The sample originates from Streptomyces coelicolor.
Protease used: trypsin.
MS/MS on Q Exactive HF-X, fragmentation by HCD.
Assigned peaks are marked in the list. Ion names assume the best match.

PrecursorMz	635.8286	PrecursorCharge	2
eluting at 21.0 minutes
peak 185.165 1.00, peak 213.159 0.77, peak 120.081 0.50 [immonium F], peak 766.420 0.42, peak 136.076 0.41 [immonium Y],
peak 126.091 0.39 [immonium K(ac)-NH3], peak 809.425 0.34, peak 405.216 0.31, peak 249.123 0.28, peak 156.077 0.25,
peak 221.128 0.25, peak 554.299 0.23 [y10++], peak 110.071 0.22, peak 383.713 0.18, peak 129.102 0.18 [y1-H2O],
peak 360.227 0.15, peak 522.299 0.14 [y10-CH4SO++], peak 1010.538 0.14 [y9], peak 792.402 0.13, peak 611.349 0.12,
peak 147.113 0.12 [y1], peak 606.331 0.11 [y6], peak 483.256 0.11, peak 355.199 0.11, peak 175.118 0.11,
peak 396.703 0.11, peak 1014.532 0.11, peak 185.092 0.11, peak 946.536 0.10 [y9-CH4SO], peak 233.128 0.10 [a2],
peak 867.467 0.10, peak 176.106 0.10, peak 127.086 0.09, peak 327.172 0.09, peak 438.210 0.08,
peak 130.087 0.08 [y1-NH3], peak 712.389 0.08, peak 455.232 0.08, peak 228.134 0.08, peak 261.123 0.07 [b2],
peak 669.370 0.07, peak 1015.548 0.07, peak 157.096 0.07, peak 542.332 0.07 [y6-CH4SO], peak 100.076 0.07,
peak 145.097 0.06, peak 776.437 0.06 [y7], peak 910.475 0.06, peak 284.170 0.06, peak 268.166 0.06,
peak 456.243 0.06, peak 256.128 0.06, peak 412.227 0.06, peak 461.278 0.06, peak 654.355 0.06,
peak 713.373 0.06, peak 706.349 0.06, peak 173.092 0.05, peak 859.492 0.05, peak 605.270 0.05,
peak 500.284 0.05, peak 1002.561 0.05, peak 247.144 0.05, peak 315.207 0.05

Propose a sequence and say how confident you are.
YPSFK(+42.01)GIM(+15.99)AAK
Confidence: very high, 99%
Runners-up: none

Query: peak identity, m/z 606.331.
The peak at m/z 606.331 is y6: the last 6 residues (GIMAAK), charge 1+.

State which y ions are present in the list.
y1, y6, y7, y9 and y10.